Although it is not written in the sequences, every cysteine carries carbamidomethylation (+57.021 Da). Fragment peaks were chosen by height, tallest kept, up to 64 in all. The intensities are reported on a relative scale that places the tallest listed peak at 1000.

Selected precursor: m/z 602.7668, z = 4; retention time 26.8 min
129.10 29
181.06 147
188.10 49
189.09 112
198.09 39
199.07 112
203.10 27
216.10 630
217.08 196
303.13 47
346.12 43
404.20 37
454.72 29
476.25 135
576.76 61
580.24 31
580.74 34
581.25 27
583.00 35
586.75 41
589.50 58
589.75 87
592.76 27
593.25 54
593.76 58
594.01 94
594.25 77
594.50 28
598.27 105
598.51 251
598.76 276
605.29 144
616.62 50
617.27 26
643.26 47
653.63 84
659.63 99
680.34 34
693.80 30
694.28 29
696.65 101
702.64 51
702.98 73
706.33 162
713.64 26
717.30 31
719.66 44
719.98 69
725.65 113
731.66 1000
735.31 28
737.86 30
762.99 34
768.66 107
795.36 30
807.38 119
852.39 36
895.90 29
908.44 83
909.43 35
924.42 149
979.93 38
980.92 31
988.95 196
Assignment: SQSEEGSNDDHKSVTTTESQNK - 99%
Formula: C93H150N30O45
Error: +0.4 ppm
Cleavages seen: 13 of 21
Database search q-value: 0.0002
From protein: Pre-mRNA-splicing factor cwf2 (cwf2, P87126)
Protein positions: 334-355
Neutral mass: 2407.038 Da
Order not fixed by the main ion series: S1-Q2, N8-D9, H11-V14, S19-K22
Ion assignments:
731.66: y20^3+
216.10: b2
598.76: prec-NH3^4+ M+1
598.51: prec-NH3^4+
988.95: y18^2+
217.08: int SE
706.33: y6
924.42: y17^2+
605.29: y5
476.25: y4
807.38: y7
189.09: int SE-CO
199.07: b2-NH3
598.27: prec-H2O^4+
659.63: y18^3+
908.44: y8
702.98: y19^3+ M+1
702.64: y19^3+
616.62: y17^3+
188.10: a2
303.13: b3
346.12: int SEE
198.09: b2-H2O
979.93: y18-H2O^2+
404.20: y7^2+
852.39: y15^2+
680.34: y12^2+
737.86: y13^2+
895.90: y16^2+
129.10: y1-H2O
454.72: y8^2+
203.10: int TT

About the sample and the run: Sample from Schizosaccharomyces pombe. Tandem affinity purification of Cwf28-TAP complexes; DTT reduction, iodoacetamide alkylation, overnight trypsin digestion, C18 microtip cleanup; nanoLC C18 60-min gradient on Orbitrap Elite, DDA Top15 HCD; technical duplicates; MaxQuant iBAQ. Sample conditions: strain: h- cwf28-TAP::KanMX4; genotype: Cwf28 C-terminally TAP-tagged; material: tandem affinity purification eluate from cells; treatment: bait: Cwf28-TAP; medium: YE + 5S, 32 °C; extract: tandem affinity purification, tryptic digest. The protease used was trypsin. Fragment spectra were generated by HCD and measured on LTQ Orbitrap Elite.